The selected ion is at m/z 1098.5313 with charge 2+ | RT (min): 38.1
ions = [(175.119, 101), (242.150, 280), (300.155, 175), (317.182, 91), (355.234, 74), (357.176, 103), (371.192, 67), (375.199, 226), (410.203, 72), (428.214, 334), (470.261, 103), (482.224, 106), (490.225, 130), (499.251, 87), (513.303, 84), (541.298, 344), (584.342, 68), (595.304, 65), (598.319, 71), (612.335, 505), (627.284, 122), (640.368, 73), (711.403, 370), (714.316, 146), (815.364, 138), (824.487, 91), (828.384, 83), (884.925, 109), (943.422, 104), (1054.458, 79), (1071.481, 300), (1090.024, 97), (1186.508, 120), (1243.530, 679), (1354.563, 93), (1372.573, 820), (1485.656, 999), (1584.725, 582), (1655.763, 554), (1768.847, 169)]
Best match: ADLQLAVIEGDQQTSHDAER 99%
Modifications: none
Molecular formula: C90H146N28O36
Theoretical neutral mass: 2195.0455 Da
Precursor error: +1.2 ppm
Explained intensity: 94%
Backbone bonds with an ion: 16 of 19
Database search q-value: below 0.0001
Protein's organism: Cupriavidus necator
Observed mass: 2195.048 Da
Matched peaks: 175.119 is y1 | 375.199 is y3 | 490.225 is y4 | 627.284 is y5 | 714.316 is y6 | 815.364 is y7 | 943.422 is y8 | 1071.481 is y9 | 1186.508 is y10 | 1243.530 is y11 | 1372.573 is y12 | 1485.656 is y13 | 1584.725 is y14 | 1655.763 is y15 | 828.384 is y15++ | 1768.847 is y16 | 884.925 is y16++ | 300.155 is b3 | 428.214 is b4 | 541.298 is b5 | 612.335 is b6 | 711.403 is b7 | 824.487 is b8 | 1054.458 is y9-NH3 | 1354.563 is y12-H2O | 410.203 is b4-H2O | 595.304 is b6-NH3 | 513.303 is a5 | 584.342 is a6 | 1090.024 is p-NH3++ | 242.150 is int. LQ | 355.234 is int. LQL | 357.176 is int. DLQ | 470.261 is int. DLQL

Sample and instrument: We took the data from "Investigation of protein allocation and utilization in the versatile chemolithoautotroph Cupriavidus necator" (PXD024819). Sample organism: Cupriavidus necator H16. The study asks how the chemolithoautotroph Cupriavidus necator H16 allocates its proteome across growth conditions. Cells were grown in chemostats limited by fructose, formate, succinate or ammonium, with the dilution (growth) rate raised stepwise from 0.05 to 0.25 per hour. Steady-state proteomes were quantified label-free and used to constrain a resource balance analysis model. Conditions of this sample: strain: H16 (DSM 428); genome: GCA_000009285.2; material: whole cells; setting: chemostat steady state; medium: minimal medium, ammonium limitation (fructose carbon source); dilution rate: 0.25 per hour. The protease here was trypsin. Recorded with HCD fragmentation (instrument: Q Exactive HF).